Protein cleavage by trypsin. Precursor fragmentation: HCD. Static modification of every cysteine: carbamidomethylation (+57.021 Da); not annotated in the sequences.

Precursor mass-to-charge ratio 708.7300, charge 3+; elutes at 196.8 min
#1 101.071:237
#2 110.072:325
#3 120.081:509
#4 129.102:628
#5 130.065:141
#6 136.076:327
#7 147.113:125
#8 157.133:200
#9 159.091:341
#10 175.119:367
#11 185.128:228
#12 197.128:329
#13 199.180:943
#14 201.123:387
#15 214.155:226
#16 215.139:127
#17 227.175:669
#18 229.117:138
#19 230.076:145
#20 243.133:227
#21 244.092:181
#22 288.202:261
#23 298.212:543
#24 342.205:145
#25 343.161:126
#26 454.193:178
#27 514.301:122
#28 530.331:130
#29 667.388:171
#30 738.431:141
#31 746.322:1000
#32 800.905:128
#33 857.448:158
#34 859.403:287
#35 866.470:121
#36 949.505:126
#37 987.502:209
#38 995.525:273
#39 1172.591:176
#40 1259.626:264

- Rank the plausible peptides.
  LLALLEVLSGQKLPCEQGR - 0.99

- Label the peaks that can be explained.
  y1 +R: 175.119
y6: 746.322
y7 +L: 859.403
y8 +K: 987.502
y10 +GQ: 1172.591
y11 +S: 1259.626
y14++ +EVL: 800.905
y15++ +L: 857.448
y17++ +AL: 949.505
b2 +LL: 227.175
b3 +A: 298.212
a2: 199.180
int(LA-CO): 157.133
int(LA): 185.128
int(LS): 201.123
int(LE-CO): 215.139
int(EV): 229.117
int(LE): 243.133
immonium Q: 101.071

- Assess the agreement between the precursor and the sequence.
  Error -4.3 ppm vs. calculated m/z 708.7330.

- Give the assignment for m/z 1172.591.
  It is y10 at m/z 1172.591: the last 10 residues (GQKLPCEQGR), charge 1+.

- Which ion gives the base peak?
  Peak m/z 746.322 -> y6: the last 6 residues (PCEQGR), charge 1+.